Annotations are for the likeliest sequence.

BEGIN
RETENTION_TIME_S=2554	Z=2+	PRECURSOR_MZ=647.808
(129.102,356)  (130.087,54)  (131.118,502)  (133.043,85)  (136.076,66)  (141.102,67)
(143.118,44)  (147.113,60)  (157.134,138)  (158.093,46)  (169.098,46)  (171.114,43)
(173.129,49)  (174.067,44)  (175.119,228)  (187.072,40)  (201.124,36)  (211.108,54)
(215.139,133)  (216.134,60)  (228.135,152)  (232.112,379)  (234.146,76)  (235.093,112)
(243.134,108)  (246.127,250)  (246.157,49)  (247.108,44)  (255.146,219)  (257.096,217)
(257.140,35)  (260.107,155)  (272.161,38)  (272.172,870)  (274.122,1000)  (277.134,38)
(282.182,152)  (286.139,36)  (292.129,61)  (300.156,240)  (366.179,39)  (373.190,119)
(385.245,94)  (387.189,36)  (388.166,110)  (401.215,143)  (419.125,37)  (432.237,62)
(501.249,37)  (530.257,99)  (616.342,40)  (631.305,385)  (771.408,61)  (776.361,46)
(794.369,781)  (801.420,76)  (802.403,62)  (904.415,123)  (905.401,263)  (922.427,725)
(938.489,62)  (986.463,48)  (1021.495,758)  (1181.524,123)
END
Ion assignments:
  175.119 y1
  272.172 y2
  401.215 y3
  530.257 y4
  631.305 y5
  794.369 y6
  922.427 y7
  1021.495 y8
  1181.524 y9
  274.122 b2
  373.190 b3
  501.249 b4
  158.093 y1-NH3
  255.146 y2-NH3
  776.361 y6-H2O
  904.415 y7-H2O
  905.401 y7-NH3
  246.127 a2
  228.135 int VQ
  232.112 int C[+57.0215]V-CO
  260.107 int C[+57.0215]V
  292.129 int QY
  388.166 int C[+57.0215]VQ
  133.043 immonium C(cam)
  136.076 immonium Y
Best match: LC[+57.0215]VQYTEEPR (confidence 0.99)
Theoretical neutral mass: 1293.6023 Da
Share of listed intensity explained: 67%
Bond coverage: 9 of 9
Protein match: DnaJ homolog subfamily C member 9 (DNAJC9, Q8WXX5)
Taxon: Homo sapiens
Stretches of unproven order: none

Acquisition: The material is from Homo sapiens. Fragmentation used: HCD.